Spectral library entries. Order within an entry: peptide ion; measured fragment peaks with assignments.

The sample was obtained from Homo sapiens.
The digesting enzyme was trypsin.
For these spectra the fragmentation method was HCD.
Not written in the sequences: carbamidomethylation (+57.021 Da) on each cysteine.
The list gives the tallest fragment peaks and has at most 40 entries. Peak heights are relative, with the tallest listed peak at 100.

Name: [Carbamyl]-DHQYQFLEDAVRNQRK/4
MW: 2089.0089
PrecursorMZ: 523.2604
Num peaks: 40
231.112 6
233.165 7
253.093 6
266.125 5 int HQ
280.117 9
296.099 14 b2
313.125 9
372.217 15
381.152 7
406.148 6 b3-18
407.131 4 b3-17
424.157 52 b3
427.751 5 y7-17^2
429.730 16
436.264 32 y7^2
485.253 10
485.745 6
493.778 34 y8^2
494.251 36
544.213 5
545.314 5 y4
549.296 15 y9-18^2
550.794 31
558.300 100 y9^2
570.197 8 b4-17
587.221 53 b4
604.246 29
606.333 7 y10-17^2
614.842 59 y10^2
624.328 22
679.375 4 y11-18^2
679.865 9 y11-17^2
684.386 5 y5-17
687.286 6 a5
688.376 60 y11^2
698.252 6 b5-17
715.279 59 b5
743.890 6 y12-17^2
845.323 13 b6-17
862.347 22 b6
Confidence: 0.99